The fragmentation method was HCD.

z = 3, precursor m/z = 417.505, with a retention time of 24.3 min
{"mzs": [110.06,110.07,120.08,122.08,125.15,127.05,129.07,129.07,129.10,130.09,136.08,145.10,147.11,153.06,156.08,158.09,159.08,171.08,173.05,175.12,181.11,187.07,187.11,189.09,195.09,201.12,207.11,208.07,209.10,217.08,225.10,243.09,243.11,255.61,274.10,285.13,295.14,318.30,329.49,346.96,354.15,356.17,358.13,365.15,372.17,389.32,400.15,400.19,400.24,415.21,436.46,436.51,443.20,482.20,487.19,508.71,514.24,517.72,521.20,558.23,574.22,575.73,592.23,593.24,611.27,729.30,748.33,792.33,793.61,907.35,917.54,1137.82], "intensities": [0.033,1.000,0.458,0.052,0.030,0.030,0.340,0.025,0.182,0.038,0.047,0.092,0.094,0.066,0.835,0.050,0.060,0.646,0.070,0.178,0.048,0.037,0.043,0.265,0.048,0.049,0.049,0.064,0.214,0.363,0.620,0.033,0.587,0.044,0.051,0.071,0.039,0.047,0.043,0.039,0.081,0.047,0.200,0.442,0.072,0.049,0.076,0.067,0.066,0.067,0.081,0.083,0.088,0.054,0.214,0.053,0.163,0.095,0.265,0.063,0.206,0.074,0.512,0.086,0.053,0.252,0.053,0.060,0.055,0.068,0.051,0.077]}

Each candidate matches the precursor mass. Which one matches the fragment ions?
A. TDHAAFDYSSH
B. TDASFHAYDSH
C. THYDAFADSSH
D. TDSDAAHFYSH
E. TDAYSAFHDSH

Best fit: B
Matched b and y ion counts: 4 for A, 10 for B, 2 for C, 4 for D and 6 for E.

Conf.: 99%
Assigned peaks: y1 = 156.08, y2 = 243.11, y3 = 358.13, y4 = 521.20, y5 = 592.23, y6 = 729.30, y6^2 = 365.15, y8^2 = 482.20, y9^2 = 517.72, b2 = 217.08, y2-H2O = 225.10, y5-H2O = 574.22, y9-H2O^2 = 508.71, a2 = 189.09, int AS = 159.08, int HA-CO = 181.11, int DA = 187.07, int HA = 209.10, int DAS = 274.10, int FH = 285.13, int SFH-H2O = 354.15, int FHA = 356.17, int SFH = 372.17, int ASFH = 443.20, int HAYD = 487.19, immonium H = 110.07, immonium F = 120.08, immonium Y = 136.08